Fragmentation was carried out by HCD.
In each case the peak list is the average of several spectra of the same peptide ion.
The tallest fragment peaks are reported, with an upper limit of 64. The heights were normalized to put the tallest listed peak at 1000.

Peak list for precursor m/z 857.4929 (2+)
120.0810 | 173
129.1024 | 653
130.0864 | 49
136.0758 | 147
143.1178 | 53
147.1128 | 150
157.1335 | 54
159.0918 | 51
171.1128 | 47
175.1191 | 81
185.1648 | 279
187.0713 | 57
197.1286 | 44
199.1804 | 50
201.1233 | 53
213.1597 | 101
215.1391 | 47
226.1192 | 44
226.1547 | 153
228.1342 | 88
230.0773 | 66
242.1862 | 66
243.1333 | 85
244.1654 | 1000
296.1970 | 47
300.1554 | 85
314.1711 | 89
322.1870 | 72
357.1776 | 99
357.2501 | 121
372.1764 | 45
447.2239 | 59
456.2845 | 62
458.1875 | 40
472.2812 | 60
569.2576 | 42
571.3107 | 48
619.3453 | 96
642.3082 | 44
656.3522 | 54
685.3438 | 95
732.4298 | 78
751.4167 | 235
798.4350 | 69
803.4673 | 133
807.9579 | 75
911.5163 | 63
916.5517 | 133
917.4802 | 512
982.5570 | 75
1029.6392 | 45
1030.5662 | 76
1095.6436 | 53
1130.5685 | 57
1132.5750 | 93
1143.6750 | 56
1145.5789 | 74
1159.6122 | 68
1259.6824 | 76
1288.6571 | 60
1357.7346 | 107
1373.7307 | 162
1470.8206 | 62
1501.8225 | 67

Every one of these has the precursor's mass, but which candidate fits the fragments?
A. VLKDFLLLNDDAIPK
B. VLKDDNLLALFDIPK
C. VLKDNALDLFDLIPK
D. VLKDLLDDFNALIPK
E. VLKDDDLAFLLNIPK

B
Matched b and y ions per candidate: 11 for A, 23 for B, 13 for C, 13 for D and 14 for E.

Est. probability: 99%
Peak identities:
120.0810  imm. F
129.1024  y1-H2O+
130.0864  y1-NH3+
147.1128  y1+
185.1648  a2+
213.1597  b2+
226.1547  y2-H2O+
228.1342  internal NL
230.0773  internal DN
242.1862  internal LK
244.1654  y2+
357.2501  y3+
447.2239  internal ALFD
456.2845  b4+
458.1875  internal DDNL
472.2812  y4+
571.3107  b5+
619.3453  y5+
732.4298  y6+
751.4167  y13++
798.4350  b7+
803.4673  y7+
807.9579  y14++
911.5163  b8+
916.5517  y8+
982.5570  b9+
1029.6392  y9+
1095.6436  b10+
1143.6750  y10+
1357.7346  b12+
1373.7307  y12+
1470.8206  b13+
1501.8225  y13+